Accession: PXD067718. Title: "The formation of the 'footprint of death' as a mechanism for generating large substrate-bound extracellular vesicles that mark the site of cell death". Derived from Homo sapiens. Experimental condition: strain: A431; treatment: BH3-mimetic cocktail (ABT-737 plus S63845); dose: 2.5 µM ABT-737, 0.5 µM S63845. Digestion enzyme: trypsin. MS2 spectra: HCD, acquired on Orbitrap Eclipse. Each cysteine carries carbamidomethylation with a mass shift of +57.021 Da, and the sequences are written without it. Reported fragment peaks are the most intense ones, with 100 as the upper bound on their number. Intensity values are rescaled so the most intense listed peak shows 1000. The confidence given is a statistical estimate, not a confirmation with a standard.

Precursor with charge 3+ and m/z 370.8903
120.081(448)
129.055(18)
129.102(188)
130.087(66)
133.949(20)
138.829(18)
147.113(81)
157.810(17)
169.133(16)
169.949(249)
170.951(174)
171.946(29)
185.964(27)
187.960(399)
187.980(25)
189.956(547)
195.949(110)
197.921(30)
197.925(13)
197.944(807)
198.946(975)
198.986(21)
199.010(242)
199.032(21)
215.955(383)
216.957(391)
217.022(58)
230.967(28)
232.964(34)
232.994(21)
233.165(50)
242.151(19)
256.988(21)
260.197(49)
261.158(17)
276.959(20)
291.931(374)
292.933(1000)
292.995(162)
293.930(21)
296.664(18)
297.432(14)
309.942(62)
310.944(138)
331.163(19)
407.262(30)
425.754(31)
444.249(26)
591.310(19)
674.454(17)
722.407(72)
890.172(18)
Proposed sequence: FLKSDLFLK, probable, 90%
Modifications: none
Calculated mass: 1109.6485 Da
Explained intensity: 14%
Cleavages seen: 6 of 8
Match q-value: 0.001
Taxon: Homo sapiens
Measured neutral mass: 1109.649 Da
Fragment annotation:
120.081 imm. F
129.102 y_1-H2O
130.087 y_1-NH3
147.113 y_1
233.165 a_2
260.197 y_2
261.158 b_2
407.262 y_3
425.754 y_7²⁺
591.310 b_5
722.407 y_6